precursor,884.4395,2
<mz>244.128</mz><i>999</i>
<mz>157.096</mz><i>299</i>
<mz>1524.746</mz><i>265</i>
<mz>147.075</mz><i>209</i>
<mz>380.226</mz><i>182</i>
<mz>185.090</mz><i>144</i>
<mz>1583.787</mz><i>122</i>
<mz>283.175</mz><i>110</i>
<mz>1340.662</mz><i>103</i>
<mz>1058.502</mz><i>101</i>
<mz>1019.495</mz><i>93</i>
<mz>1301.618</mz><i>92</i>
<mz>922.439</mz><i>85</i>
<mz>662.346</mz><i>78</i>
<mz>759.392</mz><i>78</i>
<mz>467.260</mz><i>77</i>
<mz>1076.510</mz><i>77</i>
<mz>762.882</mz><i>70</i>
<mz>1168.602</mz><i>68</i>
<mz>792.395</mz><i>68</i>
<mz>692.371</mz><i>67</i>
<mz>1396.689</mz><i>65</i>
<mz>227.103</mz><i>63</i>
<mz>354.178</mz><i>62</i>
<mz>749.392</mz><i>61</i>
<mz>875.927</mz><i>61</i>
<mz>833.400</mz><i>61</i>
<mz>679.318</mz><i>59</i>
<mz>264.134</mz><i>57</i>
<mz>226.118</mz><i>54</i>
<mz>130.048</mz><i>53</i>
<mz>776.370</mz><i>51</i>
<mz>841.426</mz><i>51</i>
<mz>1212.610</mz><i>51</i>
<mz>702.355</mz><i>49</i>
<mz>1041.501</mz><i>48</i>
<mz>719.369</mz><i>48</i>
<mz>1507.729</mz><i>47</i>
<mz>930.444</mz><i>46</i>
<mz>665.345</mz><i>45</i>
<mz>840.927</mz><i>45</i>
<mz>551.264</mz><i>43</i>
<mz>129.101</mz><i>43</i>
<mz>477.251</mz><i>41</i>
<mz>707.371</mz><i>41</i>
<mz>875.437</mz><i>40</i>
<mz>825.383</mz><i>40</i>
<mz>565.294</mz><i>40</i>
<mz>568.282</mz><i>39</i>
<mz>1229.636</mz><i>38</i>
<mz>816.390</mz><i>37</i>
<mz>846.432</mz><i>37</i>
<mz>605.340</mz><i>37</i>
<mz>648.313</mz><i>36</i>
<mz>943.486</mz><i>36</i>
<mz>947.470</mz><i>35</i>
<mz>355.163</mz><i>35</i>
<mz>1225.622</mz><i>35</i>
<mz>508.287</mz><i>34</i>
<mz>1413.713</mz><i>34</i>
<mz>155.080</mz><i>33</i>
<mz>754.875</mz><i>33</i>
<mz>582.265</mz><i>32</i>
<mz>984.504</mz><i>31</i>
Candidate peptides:
- SPPGKPQGPPPQGGNQPQ | very strong, 99%
PTMs: none
Calculated mass: 1766.8700 Da
Intensity explained: 75%
Bond coverage: 12 of 17
Observed mass: 1766.864 Da
Peaks accounted for: 244.128 (y2); 157.096 (a2); 1524.746 (b16); 147.075 (y1); 380.226 (PPGK internal); 185.090 (b2); 1583.787 (y16); 283.175 (PGK internal); 1019.495 (y10); 1301.618 (y13); 922.439 (y9); 467.260 (b5); 1076.510 (y11); 762.882 (b16^2+); 1168.602 (b12); 792.395 (y16^2+); 692.371 (b7); 1396.689 (b15); 227.103 (y2-NH3); 354.178 (y3-H2O); 749.392 (b8); 875.927 (precursor-NH3^2+); 264.134 (b3-H2O); 226.118 (y2-H2O); 130.048 (y1-NH3); 841.426 (y17^2+ isotope); 1507.729 (b16-NH3); 840.927 (y17^2+); 875.437 (precursor-H2O^2+); 825.383 (y8); 846.432 (b9); 605.340 (PPGKPQ internal); 943.486 (b10); 355.163 (y3-NH3); 1225.622 (b13); 508.287 (PGKPQ internal); 155.080 (PG internal); 582.265 (PQGGNQ internal)

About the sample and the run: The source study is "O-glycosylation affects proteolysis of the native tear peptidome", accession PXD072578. In terms of species, the sample is from Homo sapiens. The sample: material: tear fluid; extract: endogenous peptides (10 kDa filtrate). The analysis was done without digesting the sample with a protease. The mass spectrometer used was Orbitrap Eclipse, with HCD as the fragmentation method.